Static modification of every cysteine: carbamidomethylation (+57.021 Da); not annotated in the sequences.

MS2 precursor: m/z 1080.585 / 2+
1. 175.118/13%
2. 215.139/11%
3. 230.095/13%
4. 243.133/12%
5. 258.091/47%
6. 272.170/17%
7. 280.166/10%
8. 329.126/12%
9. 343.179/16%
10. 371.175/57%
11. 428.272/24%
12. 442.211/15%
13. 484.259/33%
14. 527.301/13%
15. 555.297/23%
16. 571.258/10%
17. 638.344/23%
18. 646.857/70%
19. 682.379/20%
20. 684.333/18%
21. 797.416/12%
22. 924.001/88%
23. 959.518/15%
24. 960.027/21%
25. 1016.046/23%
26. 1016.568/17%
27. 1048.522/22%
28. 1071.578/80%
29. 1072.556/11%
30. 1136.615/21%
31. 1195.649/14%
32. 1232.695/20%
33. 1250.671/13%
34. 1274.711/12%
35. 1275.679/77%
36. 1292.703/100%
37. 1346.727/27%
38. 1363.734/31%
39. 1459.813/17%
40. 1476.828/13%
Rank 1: ELAPCILAPPLVAGSNERPR
Estimated probability: 99%
Chemical formula: C94H158N28O28S
Calculated monoisotopic mass: 2159.1521 Da
Order not fixed by the main ion series: P4-C5, P10-V12, A13-E17
What each peak is: y1 at 175.118 | a2 at 215.139 | int(PC-CO) at 230.095 | b2 at 243.133 | int(PC) at 258.091 | y2 at 272.170 | int(APC) at 329.126 | int(PCI) at 371.175 | y3 at 428.272 | int(LAPC) at 442.211 | int(PCIL) at 484.259 | int(PCILA) at 555.297 | b5 at 571.258 | y12-NH3(2+) at 638.344 | y12(2+) at 646.857 | y13(2+) at 682.379 | b6 at 684.333 | b7 at 797.416 | y17(2+) at 924.001 | y18(2+) at 959.518 | y18(2+) M+1 at 960.027 | y19(2+) at 1016.046 | prec-H2O(2+) at 1071.578 | y11 at 1195.649 | b12 at 1274.711 | y12-NH3 at 1275.679 | y12 at 1292.703 | y13-NH3 at 1346.727 | y13 at 1363.734 | y14-NH3 at 1459.813 | y14 at 1476.828

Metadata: The sample: run type: standard. For these spectra the fragmentation method was HCD. No biological sample was used; the peptides were synthesised.